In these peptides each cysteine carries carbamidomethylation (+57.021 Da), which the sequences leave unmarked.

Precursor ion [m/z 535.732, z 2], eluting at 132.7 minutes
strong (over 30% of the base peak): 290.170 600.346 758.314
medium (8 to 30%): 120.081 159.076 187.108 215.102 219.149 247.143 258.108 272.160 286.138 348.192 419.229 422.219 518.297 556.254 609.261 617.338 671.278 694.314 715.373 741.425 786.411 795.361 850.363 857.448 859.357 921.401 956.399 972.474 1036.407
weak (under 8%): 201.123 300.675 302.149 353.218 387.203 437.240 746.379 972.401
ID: NPTSDFM(ox)SR (99%)
PTMs: oxidation on M7
Calculated mass: 1069.4499 Da
Explained intensity: 21%
Backbone bonds with an ion: 5 of 8
Ions assigned: 120.081 [immonium F] | 556.254 [y4] | 671.278 [y5] | 694.314 [y6-CH4SO] | 758.314 [y6] | 795.361 [y7-CH4SO] | 859.357 [y7] | 956.399 [y8]

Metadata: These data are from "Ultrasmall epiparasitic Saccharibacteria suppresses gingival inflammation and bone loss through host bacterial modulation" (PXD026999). The sample was obtained from Schaalia odontolytica. Sample conditions: material: cell wall; medium: brain heart infusion (BHI) broth; time: 24 h growth; extract: mutanolysin-released cell wall proteins. Cleaved with trypsin. Data were collected on Orbitrap Fusion.